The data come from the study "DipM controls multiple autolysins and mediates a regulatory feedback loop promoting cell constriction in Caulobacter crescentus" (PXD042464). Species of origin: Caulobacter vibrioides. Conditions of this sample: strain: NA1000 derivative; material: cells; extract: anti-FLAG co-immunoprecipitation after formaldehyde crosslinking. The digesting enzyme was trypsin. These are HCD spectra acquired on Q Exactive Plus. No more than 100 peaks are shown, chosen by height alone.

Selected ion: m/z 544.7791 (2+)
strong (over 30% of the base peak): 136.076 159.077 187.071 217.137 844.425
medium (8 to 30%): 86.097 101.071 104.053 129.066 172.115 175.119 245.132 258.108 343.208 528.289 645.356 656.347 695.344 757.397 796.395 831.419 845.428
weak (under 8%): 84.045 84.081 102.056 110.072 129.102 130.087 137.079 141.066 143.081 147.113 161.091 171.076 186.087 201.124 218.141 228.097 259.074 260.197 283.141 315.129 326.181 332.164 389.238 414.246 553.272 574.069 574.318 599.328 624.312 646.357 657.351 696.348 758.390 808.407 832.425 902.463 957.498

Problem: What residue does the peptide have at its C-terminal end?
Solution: R = arginine.

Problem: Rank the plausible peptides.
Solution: MLSTGANAPAR
Confidence: very high, 99%
Other candidates: nothing close

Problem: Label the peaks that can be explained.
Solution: 86.097 imm. L/I; 101.071 int. GA-CO; 104.053 imm. M; 129.066 int. GA; 141.066 int. TG-H2O; 159.077 int. TG; 175.119 y1; 186.087 int. AN; 201.124 int. LS; 217.137 a2; 218.141 a2 iso1; 245.132 b2; 283.141 int. NAP; 326.181 y3-NH3; 332.164 b3; 343.208 y3; 414.246 y4; 528.289 y5; 599.328 y6; 656.347 y7; 657.351 y7 iso1; 757.397 y8; 844.425 y9; 845.428 y9 iso1
Likely co-fragmented peptide: DAAGEAGQELK [z=2] - 147.113 y1; 187.071 b2; 258.108 b3; 260.197 y2; 315.129 b4; 389.238 y3; 574.318 y5; 645.356 y6; 831.419 y8; 902.463 y9